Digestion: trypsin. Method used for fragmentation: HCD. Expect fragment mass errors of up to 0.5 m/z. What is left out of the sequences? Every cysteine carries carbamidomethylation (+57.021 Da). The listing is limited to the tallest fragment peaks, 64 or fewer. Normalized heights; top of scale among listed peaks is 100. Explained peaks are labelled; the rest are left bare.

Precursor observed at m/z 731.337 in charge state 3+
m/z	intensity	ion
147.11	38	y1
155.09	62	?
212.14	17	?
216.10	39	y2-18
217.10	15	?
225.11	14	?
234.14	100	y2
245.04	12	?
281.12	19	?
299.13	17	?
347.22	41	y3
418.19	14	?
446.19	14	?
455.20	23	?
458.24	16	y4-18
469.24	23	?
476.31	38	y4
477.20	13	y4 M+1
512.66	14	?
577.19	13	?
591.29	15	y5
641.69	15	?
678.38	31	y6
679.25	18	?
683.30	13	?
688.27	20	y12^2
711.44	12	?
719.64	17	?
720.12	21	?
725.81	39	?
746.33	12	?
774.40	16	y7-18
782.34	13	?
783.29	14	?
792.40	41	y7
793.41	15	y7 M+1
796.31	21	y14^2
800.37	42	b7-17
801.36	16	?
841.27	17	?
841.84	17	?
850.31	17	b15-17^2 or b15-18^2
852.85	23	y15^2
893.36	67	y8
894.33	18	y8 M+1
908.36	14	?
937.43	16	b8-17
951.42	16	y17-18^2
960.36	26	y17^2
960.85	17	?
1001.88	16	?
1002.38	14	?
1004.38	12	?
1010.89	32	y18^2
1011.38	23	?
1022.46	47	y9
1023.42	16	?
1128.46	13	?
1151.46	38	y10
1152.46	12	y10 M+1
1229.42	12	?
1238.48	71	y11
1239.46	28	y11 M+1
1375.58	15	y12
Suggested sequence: (carb)-KTSQLTDHSEETNSDELSK
Confidence: 0.80
Other candidates: -
Measured neutral mass: 2190.989 Da